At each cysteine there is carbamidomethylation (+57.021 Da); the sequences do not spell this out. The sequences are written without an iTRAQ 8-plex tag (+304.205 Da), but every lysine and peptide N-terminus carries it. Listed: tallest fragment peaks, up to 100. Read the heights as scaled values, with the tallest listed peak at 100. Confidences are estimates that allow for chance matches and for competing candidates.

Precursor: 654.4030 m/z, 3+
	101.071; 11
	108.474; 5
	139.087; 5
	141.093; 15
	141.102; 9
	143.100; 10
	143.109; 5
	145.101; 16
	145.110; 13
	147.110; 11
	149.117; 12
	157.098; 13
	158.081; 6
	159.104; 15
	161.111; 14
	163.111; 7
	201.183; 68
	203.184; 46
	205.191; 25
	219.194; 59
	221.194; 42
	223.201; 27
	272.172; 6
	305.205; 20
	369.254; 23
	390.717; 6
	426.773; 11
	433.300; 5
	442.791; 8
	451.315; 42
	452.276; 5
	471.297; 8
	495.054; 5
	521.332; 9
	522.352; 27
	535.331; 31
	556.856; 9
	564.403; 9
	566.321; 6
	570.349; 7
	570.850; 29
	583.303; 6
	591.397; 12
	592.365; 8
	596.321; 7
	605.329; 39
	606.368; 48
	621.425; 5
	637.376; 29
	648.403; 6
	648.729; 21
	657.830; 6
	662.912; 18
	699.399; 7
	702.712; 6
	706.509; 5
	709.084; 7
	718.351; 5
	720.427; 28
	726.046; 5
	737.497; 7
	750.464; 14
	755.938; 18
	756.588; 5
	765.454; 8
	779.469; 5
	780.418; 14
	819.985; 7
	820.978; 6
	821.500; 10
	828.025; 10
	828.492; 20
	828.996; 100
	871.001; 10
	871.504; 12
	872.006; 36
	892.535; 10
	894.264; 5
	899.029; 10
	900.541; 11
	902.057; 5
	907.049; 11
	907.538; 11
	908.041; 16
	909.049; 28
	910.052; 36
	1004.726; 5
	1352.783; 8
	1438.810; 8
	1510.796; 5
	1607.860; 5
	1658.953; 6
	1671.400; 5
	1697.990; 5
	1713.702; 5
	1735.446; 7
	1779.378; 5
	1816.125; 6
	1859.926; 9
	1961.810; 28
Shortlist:
* KFGQAAIDAK (0.99)
Mods: only the fixed ones; Theoretical neutral mass: 1960.1874 Da; Mass error: -0.1 ppm; Intensity explained: 27%; Stretches of unproven order: none
Labelled peaks: 101.07 (Q immonium), 305.21 (whole tag), 369.25 (b1^2), 433.30 (y1-H2O), 442.79 (b2^2), 451.32 (y1), 471.30 (b3^2), 522.35 (y2), 535.33 (b4^2), 570.85 (b5^2), 606.37 (b6^2), 637.38 (y3), 648.40 (parent-H2O^3), 648.73 (parent-NH3^3), 662.91 (b7^2), 720.43 (b8^2), 737.50 (b1), 750.46 (y4), 755.94 (b9^2), 821.50 (y5), 892.54 (y6)

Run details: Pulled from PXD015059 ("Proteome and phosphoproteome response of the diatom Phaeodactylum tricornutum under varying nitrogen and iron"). Biological source: Phaeodactylum tricornutum. Conditions of this sample: material: cells; fraction: fraction 1. The measurements were made on LTQ Orbitrap Velos.